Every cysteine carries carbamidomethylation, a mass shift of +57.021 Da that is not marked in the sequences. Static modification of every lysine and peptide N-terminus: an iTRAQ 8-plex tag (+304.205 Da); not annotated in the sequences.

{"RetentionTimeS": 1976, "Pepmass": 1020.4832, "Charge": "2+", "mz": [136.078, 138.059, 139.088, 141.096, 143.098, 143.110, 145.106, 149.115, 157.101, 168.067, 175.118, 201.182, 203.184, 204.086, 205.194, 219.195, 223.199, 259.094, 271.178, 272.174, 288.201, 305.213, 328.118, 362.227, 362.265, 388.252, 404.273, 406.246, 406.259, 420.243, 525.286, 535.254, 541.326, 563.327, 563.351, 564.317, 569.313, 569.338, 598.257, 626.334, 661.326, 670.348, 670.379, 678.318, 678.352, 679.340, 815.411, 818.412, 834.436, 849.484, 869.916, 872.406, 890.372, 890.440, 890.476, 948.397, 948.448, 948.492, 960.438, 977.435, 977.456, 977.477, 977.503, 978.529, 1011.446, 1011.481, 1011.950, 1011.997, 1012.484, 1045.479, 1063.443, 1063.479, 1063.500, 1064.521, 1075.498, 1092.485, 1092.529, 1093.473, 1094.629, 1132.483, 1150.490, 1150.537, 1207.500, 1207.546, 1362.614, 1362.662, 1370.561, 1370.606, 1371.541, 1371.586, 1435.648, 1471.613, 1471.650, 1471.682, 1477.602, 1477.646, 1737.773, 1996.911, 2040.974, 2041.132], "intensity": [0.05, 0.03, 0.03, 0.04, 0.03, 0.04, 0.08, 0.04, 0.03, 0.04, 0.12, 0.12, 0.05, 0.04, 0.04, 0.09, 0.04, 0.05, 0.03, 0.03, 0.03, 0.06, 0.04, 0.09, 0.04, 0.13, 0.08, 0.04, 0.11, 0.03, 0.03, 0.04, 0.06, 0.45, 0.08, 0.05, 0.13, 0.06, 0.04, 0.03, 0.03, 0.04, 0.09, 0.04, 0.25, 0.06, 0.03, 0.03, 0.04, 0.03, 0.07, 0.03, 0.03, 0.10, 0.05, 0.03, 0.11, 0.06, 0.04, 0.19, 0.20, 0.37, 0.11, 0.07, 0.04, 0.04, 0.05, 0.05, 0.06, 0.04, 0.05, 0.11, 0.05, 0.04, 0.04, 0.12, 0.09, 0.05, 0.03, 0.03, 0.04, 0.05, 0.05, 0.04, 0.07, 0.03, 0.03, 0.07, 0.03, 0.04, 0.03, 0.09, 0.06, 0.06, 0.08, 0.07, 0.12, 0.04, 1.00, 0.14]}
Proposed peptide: TYTYDDSPDDFQLR
Estimated confidence: 99%
Modifications: only the fixed ones | Monoisotopic mass: 2038.9427 Da | Matched intensity: 36% | Bonds covered: 11 of 13 | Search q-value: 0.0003 | Organism: Felis catus | Residues the ladder does not order: P8-D9, F11-Q12
Fragment ions:
136.078	immonium Y
175.118	y1
271.178	y2-NH3
288.201	y2
305.213	cleaved tag
406.259	b1
541.326	a2
563.327	y4
569.313	b2
661.326	y5-NH3
670.379	b3
678.352	y5
815.411	b4-H2O
890.440	y7
948.448	b5
960.438	y8-NH3
977.477	y8
1011.481	precursor-H2O++
1011.950	precursor-NH3++
1045.479	b6-H2O
1063.479	b6
1092.485	y9
1150.537	b7
1207.500	y10
1362.614	b9
1370.606	y11
1471.650	y12
1477.646	b10

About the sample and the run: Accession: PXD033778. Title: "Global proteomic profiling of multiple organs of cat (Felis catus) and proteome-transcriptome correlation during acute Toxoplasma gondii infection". Species sampled: Felis catus. Conditions of this sample: time: 7 days post-infection. The digest was prepared with trypsin. The mass spectrometer was TripleTOF 5600.